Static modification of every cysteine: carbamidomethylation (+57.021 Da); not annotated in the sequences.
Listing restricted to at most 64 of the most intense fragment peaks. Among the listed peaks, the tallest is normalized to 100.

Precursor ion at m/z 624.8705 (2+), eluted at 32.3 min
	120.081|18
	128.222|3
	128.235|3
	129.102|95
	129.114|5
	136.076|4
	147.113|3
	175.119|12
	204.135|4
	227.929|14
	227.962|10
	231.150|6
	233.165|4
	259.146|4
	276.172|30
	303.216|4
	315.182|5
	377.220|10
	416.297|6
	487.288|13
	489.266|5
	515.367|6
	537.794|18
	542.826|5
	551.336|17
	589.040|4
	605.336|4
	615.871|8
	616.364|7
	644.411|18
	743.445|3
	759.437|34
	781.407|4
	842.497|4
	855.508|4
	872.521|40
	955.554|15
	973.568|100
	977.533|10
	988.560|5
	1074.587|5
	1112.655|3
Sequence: FKTLDEVIKR
Certainty: very strong, 99%
Mods: none
Molecular formula: C57H97N15O16
Theoretical neutral mass: 1247.7238 Da
Precursor mass error: +2.1 ppm
Intensity explained: 61%
Bonds covered: 9 of 9
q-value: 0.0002
Residues whose order the peaks leave open: none
Assignments: 175.119 y1; 303.216 y2; 416.297 y3; 515.367 y4; 644.411 y5; 759.437 y6; 872.521 y7; 973.568 y8; 487.288 y8^2; 551.336 y9^2; 276.172 b2; 377.220 b3; 605.336 b5; 955.554 y8-18; 542.826 y9-17^2; 259.146 b2-17; 615.871 parent-18^2; 120.081 immonium F; 129.114 immonium R

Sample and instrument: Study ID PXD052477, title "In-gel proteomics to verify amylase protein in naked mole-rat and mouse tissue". The study's record names Mus musculus and Heterocephalus glaber. Digested with trypsin. How were the spectra acquired? On Orbitrap Exploris 480, using HCD.